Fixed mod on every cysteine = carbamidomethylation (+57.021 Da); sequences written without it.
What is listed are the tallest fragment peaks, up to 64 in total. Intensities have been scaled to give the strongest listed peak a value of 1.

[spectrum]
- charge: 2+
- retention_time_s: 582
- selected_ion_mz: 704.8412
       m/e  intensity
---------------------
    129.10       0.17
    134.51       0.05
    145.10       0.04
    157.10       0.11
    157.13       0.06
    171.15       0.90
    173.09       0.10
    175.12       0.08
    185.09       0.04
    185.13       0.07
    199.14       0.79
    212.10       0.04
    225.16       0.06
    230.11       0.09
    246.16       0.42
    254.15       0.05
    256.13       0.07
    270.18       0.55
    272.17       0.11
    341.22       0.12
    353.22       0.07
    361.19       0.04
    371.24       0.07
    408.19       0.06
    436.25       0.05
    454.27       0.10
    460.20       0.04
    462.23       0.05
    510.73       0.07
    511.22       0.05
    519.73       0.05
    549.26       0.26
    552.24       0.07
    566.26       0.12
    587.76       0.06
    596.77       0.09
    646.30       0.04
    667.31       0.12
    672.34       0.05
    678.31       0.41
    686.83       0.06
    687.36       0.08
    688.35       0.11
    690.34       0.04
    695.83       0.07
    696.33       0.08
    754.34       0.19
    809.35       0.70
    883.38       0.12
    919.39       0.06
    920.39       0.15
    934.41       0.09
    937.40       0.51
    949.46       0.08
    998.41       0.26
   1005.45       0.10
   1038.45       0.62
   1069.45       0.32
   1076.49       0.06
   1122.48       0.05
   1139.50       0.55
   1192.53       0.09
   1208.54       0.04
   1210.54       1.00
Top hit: VVATTQMESTDAR
Probability correct: 99%
Could also be: none
PTMs: none | Elemental formula: C56H97N17O23S | Calculated monoisotopic mass: 1407.6664 Da | Precursor mass error: +1.0 ppm | Backbone bonds with an ion: 11 of 12 | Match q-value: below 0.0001 | Observed mass: 1407.668 Da | Order not fixed by the main ion series: none
Annotated peaks:
mz,ion
145.10,internal-AT-CO
171.15,a2+
173.09,internal-AT
175.12,y1+
199.14,b2+
212.10,internal-TQ-H2O
230.11,internal-TQ
246.16,y2+
270.18,b3+
353.22,b4-H2O+
361.19,y3+
454.27,b5-H2O+
460.20,y8-H2O++
462.23,y4+
510.73,y9-H2O++
511.22,y9-NH3++
519.73,y9++
549.26,y5+
596.77,y11-H2O++
646.30,y12-H2O++
678.31,y6+
695.83,parent-H2O++
696.33,parent-NH3++
809.35,y7+
919.39,y8-H2O+
937.40,y8+
1038.45,y9+
1122.48,y10-NH3+
1139.50,y10+
1192.53,y11-H2O+
1210.54,y11+

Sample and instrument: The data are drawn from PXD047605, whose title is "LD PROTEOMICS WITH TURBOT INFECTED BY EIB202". In terms of species, the sample is from Scophthalmus maximus. The sample: material: liver lipid droplets; time: 48 hours post-injection; treatment: PBS injection (control). The peptides result from digestion with trypsin. The instrument was Q Exactive HF, and the fragmentation method was HCD.